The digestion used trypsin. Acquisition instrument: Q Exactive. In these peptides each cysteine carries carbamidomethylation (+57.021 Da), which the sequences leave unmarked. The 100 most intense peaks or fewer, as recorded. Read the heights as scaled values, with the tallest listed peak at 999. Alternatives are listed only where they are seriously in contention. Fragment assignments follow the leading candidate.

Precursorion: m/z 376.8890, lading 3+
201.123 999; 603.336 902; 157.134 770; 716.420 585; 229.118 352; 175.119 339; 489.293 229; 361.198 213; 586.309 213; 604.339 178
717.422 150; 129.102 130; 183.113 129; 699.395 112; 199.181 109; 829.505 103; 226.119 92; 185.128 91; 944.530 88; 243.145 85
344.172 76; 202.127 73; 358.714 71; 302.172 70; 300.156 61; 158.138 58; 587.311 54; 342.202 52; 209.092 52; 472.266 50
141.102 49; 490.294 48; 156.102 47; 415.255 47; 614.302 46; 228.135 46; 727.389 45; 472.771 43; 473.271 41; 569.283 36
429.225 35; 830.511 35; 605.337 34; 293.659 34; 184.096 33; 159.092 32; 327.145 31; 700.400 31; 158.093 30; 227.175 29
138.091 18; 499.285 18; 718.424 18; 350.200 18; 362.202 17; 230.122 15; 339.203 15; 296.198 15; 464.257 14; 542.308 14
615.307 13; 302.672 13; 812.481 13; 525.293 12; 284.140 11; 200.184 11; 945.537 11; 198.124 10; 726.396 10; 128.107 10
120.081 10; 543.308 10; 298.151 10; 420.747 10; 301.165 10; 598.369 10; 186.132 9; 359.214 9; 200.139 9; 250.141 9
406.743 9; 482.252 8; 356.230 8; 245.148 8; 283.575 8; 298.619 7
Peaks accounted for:
y1 175.119
y2 361.198
y3 489.293
y3^2 245.148
y4 603.336
y4^2 302.172
y5 716.420
y5^2 358.714
y6 829.505
y6^2 415.255
y7 944.530
b2 185.128
b3 300.156
y1-17 158.093
y2-17 344.172
y3-17 472.266
y4-17 586.309
y4-17^2 293.659
y5-17 699.395
y5-17^2 350.200
y6-17 812.481
y6-17^2 406.743
y7-17^2 464.257
a2 157.134
internal-LI-28 199.181
internal-IN-28 200.139
internal-LD-28 201.123
internal-LI 227.175
internal-IN 228.135
internal-LD 229.118
internal-NK 243.145
internal-LDL 342.202
internal-INK 356.230
internal-NKW 429.225
internal-INKW 542.308
imm(W) 159.092
a2 iso1 158.138
b2 iso1 186.132
internal-LI-28 iso1 200.184
internal-LD-28 iso1 202.127
internal-LD iso1 230.122
y4^2 iso1 302.672
y5^2 iso1 359.214
y2 iso1 362.202
y3 iso1 490.294
internal-INKW iso1 543.308
y4-17 iso1 587.311
y4 iso1 604.339
y4 iso2 605.337
y5-17 iso1 700.400
y5 iso1 717.422
y5 iso2 718.424
y6 iso1 830.511
y7 iso1 945.537
Best hit: ALDLINKWR, probability 0.99
Modifications: none; Calculated mass: 1127.6451 Da; Precursor error: +0.0 ppm; Share of listed intensity explained: 87%; Order not shown by the fragments: A1-L2